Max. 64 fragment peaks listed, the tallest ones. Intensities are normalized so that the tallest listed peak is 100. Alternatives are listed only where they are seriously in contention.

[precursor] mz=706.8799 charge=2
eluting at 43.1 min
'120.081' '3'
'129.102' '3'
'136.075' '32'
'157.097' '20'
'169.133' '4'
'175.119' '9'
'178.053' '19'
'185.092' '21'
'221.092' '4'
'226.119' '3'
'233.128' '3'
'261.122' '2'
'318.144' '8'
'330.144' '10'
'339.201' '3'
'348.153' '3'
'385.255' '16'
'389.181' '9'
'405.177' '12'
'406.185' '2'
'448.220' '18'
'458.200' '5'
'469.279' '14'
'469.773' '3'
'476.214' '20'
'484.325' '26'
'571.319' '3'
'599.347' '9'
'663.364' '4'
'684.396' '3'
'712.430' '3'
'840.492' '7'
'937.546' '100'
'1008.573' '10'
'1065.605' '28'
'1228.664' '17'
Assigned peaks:
- 175.119: y1
- 385.255: y3
- 484.325: y4
- 599.347: y5
- 712.430: y6
- 840.492: y7
- 937.546: y8
- 469.279: y8 2+
- 1065.605: y10
- 1228.664: y11
- 663.364: y12 2+
- 185.092: b2
- 348.153: b3
- 405.177: b4
- 476.214: b5
- 330.144: b3-H2O
- 458.200: b5-H2O
- 157.097: a2
- 448.220: a5
- 221.092: internal YG
- 226.119: internal PQ
- 233.128: internal PY-CO
- 261.122: internal PY
- 318.144: internal PYG
- 339.201: internal PQL
- 389.181: internal PYGA
- 136.075: Imm-Y
Likeliest peptide: SPYGAPQLDVPIR [99%]
Modifications: none
Calculated mass: 1411.7460 Da
Precursor mass error: -0.5 ppm
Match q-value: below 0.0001
Protein match: Histidinol-phosphate aminotransferase (hisC, A0A9R0U7L1)
Location: 22-34
Neutral mass: 1411.745 Da

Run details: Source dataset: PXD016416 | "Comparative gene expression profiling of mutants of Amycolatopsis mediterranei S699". The sample was obtained from Amycolatopsis mediterranei S699. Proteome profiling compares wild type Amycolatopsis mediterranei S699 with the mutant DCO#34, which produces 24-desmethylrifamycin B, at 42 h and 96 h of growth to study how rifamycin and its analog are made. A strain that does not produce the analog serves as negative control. Experimental condition: material: cells. Digestion protease: trypsin. These spectra were measured on Q Exactive.